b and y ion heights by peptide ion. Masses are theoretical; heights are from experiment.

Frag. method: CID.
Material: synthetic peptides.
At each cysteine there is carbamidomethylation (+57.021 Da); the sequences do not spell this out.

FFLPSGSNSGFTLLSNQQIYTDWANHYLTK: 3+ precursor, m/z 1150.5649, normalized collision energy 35
706.34	19	y11^2+
991.47	111	y16^2+
1032.53	19	y8
1048.02	55	y17^2+
1104.56	37	y18^2+
1257.13	55	y21^2+
1300.64	55	y22^2+
1357.66	55	y23^2+
1401.18	55	y24^2+
1429.69	74	y25^2+
1473.21	55	y26^2+
1521.73	999	y27^2+
1578.28	74	y28^2+

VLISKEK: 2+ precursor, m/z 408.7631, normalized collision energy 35
147.11	30	y1
213.16	290	b2
276.16	20	y2
302.69	70	y5^2+
326.24	30	b3
359.23	100	y6^2+
491.28	270	y4
541.37	20	b5
604.37	999	y5
670.41	40	b6
717.45	80	y6

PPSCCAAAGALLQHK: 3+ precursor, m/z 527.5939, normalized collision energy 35
195.11	21	b2
263.16	54	y4^2+
282.14	32	b3
284.17	333	y2
319.70	355	y5^2+
355.22	268	y6^2+
383.73	666	y7^2+
412.23	258	y3
419.25	569	y8^2+
442.18	86	b4
454.77	140	y9^2+
490.29	225	y10^2+
570.30	54	y11^2+
602.21	268	b5
638.40	999	y5
650.32	54	y12^2+
673.24	547	b6
693.83	247	y13^2+
709.44	365	y6
717.83	215	b14^2+
742.36	688	y14^2+
744.28	880	b7
766.46	945	y7
815.32	355	b8
837.49	451	y8
872.34	505	b9
908.53	129	y9
943.38	590	b10
1056.46	140	b11
1169.54	11	b12
1297.60	21	b13

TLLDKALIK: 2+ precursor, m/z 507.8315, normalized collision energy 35
147.11	20	y1
215.14	280	b2
260.20	50	y2
286.71	10	y5^2+
328.22	40	b3
373.28	30	y3
400.77	669	y7^2+
443.25	80	b4
444.32	100	y4
457.31	230	y8^2+
571.34	10	b5
572.41	230	y5
642.38	20	b6
687.44	390	y6
755.47	130	b7
800.52	999	y7
868.55	190	b8

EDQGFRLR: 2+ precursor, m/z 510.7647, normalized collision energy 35
175.12	30	y1
288.20	30	y2
324.70	20	y5^2+
388.73	999	y6^2+
446.24	130	y7^2+
648.39	10	y5
733.33	20	b6
846.41	40	b7

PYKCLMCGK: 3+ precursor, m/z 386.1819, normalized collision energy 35
147.11	30	y1
204.13	30	y2
248.11	30	y4^2+
261.12	100	b2
275.13	100	b4^2+
331.67	110	b5^2+
364.16	360	y3
389.22	10	b3
397.19	30	b6^2+
448.71	420	y7^2+
477.21	40	b7^2+
495.21	410	y4
505.72	60	b8^2+
530.24	999	y8^2+
549.25	30	b4
608.29	130	y5
662.33	20	b5
768.32	210	y6
793.37	20	b6

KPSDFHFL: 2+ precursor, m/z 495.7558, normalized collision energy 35
226.15	70	b2
279.17	310	y2
356.67	480	b6^2+
416.23	350	y3
428.21	240	b4
430.21	999	b7^2+
431.71	270	y7^2+
563.30	220	y4
575.28	80	b5
678.32	50	y5
712.34	729	b6
765.36	120	y6
859.41	30	b7
862.41	490	y7

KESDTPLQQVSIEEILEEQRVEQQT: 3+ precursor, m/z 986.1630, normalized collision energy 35
376.18	30	y3
460.20	20	b4
505.23	20	y4
561.25	20	b5
604.29	30	y5
728.37	10	b13^2+
760.39	50	y6
771.39	20	b7
792.89	30	b14^2+
849.43	60	b15^2+
872.44	10	y14^2+
888.45	30	y7
899.45	40	b8
905.98	90	b16^2+
965.49	30	y16^2+
970.50	70	b17^2+
1017.50	30	y8
1027.51	30	b9
1035.02	80	b18^2+
1099.05	140	b19^2+
1126.57	30	b10
1146.54	30	y9
1177.10	380	b20^2+
1198.62	20	y20^2+
1213.61	10	b11
1226.63	859	b21^2+
1259.62	10	y10
1291.15	999	b22^2+
1326.69	10	b12
1355.18	659	b23^2+

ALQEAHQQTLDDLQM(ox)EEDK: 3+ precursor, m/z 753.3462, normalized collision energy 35
262.14	154	y2
391.18	77	y3
504.25	307	b9^2+
512.22	77	y8^2+
520.22	230	y4
560.79	461	b10^2+
569.73	230	y9^2+
618.30	538	b11^2+
626.27	230	y10^2+
667.26	922	y5
675.82	999	b12^2+
676.80	307	y11^2+
732.36	615	b13^2+
778.38	307	b7
795.32	922	y6
796.39	845	b14^2+
869.91	538	b15^2+
906.44	230	b8
908.40	384	y7
934.43	384	b16^2+
973.43	384	y16^2+
998.95	692	b17^2+
1007.49	307	b9
1023.43	384	y8
1037.46	692	y17^2+
1056.46	461	b18^2+
1094.00	77	y18^2+
1120.57	307	b10
1138.46	845	y9
1235.60	77	b11
1251.54	154	y10

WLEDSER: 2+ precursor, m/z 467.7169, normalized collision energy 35
175.12	40	y1
300.17	310	b2
304.16	30	y2
391.19	70	y3
429.21	60	b3
506.22	150	y4
544.24	30	b4
635.26	999	y5
748.35	100	y6
760.31	10	b6

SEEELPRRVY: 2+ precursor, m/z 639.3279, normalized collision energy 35
217.08	120	b2
281.15	10	y2
346.12	140	b3
402.25	769	y6^2+
437.25	130	y3
466.77	569	y7^2+
475.17	130	b4
499.26	400	b8^2+
531.29	999	y8^2+
548.79	130	b9^2+
588.25	50	b5
593.35	20	y4
595.81	60	y9^2+
690.40	60	y5
803.49	20	y6
841.41	70	b7

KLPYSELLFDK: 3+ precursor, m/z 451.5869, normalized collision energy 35
147.11	30	y1
242.19	50	b2
262.14	250	y2
295.17	50	b5^2+
318.19	360	y5^2+
339.24	30	b3
359.69	250	b6^2+
382.71	50	y6^2+
409.21	999	y3
416.23	619	b7^2+
426.23	130	y7^2+
472.78	609	b8^2+
502.30	140	b4
507.76	20	y8^2+
522.29	949	y4
546.31	100	b9^2+
556.29	100	y9^2+
589.33	80	b5
603.82	80	b10^2+
612.83	30	y10^2+
635.38	330	y5
718.38	529	b6
764.42	70	y6
831.46	220	b7
851.45	20	y7
944.55	10	b8

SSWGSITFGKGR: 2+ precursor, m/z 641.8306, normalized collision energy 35
232.14	60	y2
333.19	10	y6^2+
360.24	30	y3
361.15	10	b3
389.73	10	y7^2+
417.26	240	y4
418.17	50	b4
433.25	50	y8^2+
461.76	200	y9^2+
505.20	30	b5
554.80	999	y10^2+
564.33	310	y5
598.31	150	y11^2+
618.29	70	b6
665.37	649	y6
719.34	30	b7
778.46	220	y7
865.49	220	y8
866.40	130	b8
922.51	470	y9
923.43	180	b9
1051.52	20	b10
1108.54	70	b11